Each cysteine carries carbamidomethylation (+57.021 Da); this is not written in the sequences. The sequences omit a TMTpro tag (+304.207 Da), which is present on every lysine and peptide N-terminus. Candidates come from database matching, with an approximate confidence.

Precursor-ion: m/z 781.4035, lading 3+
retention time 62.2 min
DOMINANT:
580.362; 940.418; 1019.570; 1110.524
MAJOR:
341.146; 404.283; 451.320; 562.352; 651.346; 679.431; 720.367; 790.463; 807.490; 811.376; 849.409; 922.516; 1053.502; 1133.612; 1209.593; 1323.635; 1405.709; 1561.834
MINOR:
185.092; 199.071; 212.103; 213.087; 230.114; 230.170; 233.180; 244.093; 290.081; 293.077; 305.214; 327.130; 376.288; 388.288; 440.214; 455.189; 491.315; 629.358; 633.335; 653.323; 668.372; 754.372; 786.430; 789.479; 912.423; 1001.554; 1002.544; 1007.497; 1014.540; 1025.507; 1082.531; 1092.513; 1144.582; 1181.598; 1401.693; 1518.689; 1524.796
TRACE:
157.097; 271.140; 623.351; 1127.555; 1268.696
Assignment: VSCCELGVNPDQVEK
Conf.: 99%
Alternative assignments: none
Modified residues: only the fixed ones
Chemical formula: C86[13C]14H166N22[15N]4O33S2
Error: -0.7 ppm
Matched intensity: 80%
Precursor neutral mass: 2341.189 Da
Order not shown by the fragments: none
Matched peaks: 157.097 internal GV | 185.092 internal PD-CO | 212.103 internal NP | 213.087 internal PD | 244.093 internal DQ | 271.140 internal GVN | 290.081 internal CE | 305.214 intact tag | 327.130 internal NPD | 341.146 internal PDQ | 376.288 a1 | 404.283 b1 | 440.214 internal PDQV | 451.320 y1 | 455.189 internal NPDQ | 491.315 b2 | 562.352 y2-H2O | 580.362 y2 | 623.351 a3 | 633.335 b3-H2O | 651.346 b3 | 679.431 y3 | 789.479 y4-H2O | 790.463 y4-NH3 | 807.490 y4 | 811.376 b4 | 912.423 a5 | 922.516 y5 | 940.418 b5 | 1001.554 y6-H2O | 1002.544 y6-NH3 | 1019.570 y6 | 1025.507 a6 | 1053.502 b6 | 1082.531 a7 | 1092.513 b7-H2O | 1110.524 b7 | 1133.612 y7 | 1181.598 a8 | 1209.593 b8 | 1323.635 b9 | 1518.689 b11-NH3

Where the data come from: Origin (species): Rattus norvegicus. Sample conditions: material: hippocampus; time: young adult (8 weeks old at start); tmt mix: ethanol gavage and water gavage rats; fraction: 19. Proteolysis: trypsin. MS used: Q Exactive HF.